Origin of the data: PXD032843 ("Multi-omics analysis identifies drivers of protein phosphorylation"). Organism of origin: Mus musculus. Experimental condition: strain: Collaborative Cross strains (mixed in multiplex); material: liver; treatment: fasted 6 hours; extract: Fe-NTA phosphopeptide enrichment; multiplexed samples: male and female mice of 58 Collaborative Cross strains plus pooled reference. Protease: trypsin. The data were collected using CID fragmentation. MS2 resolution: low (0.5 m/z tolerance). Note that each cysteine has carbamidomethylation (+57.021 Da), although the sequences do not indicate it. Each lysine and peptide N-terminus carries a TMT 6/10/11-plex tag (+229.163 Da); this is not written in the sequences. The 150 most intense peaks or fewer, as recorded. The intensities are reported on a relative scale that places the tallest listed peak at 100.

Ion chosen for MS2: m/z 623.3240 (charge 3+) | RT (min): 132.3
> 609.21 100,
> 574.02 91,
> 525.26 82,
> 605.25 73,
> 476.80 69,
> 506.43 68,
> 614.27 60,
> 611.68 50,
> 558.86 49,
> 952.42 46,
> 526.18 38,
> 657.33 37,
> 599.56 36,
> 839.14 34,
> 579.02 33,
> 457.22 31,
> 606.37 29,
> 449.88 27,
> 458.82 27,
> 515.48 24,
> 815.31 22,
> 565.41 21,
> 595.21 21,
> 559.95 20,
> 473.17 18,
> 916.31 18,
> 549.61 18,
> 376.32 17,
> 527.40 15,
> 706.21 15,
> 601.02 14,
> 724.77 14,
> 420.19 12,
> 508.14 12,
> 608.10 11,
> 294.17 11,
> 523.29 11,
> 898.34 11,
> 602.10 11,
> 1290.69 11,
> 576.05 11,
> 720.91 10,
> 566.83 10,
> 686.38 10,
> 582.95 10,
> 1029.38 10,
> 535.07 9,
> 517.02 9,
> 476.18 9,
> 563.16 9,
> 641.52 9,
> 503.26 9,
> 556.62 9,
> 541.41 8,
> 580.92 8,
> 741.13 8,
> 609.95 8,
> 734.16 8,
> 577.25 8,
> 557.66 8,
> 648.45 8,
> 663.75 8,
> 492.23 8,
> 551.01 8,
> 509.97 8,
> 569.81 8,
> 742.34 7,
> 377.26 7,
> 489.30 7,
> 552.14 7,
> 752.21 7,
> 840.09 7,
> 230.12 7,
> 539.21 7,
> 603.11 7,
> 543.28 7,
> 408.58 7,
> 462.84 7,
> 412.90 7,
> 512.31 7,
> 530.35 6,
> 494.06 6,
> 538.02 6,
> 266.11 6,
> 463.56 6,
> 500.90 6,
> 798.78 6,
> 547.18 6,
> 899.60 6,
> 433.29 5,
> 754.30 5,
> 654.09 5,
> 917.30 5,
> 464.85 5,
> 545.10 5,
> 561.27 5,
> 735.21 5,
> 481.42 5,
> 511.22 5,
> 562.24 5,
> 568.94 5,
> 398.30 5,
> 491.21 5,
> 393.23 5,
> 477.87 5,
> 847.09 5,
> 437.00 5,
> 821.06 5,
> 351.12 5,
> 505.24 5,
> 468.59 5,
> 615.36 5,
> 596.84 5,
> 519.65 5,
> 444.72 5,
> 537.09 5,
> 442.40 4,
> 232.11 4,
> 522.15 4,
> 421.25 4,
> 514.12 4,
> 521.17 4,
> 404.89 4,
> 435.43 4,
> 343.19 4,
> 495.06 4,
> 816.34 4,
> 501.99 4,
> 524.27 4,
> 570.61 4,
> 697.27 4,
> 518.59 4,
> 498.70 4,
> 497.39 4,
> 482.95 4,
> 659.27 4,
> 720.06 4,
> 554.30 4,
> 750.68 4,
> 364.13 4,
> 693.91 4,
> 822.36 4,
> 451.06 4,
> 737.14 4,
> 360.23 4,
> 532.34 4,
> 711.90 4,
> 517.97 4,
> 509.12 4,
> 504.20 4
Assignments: 232.11 (y2 +GR), 360.23 (y3 +Q), 457.22 (y4 +P), 752.21 (y6 +QS(+79.97)), 839.14 (y7 +S), 420.19 (y7^2), 952.42 (y8 +L), 476.80 (y8^2), 686.38 (b4), 815.31 (b5 +E), 916.31 (b6 +T), 1029.38 (b7 +L), 515.48 (b7^2), 558.86 (b8^2 +S), 734.16 (y6-H2O), 599.56 (y11-H3PO4^2), 506.43 (b7-H2O^2), 657.33 (b10-H3PO4^2), 706.21 (b10^2 or b11-H3PO4^2), 816.34 (b5 iso1), 840.09 (y7 iso1), 917.30 (b6 iso1)
What it could be:
- LVMLETLSQS(+79.97)PQGR [98%]
Modifications: phosphorylation on S10
Precursor error: +1.3 ppm
Intensity explained: 27%
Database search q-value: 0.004
Protein match: Poly(rC)-binding protein 1 (Pcbp1, P60335)
Organism: Mus musculus
Precursor neutral mass: 1866.950 Da
Termini: one end was not made by the enzyme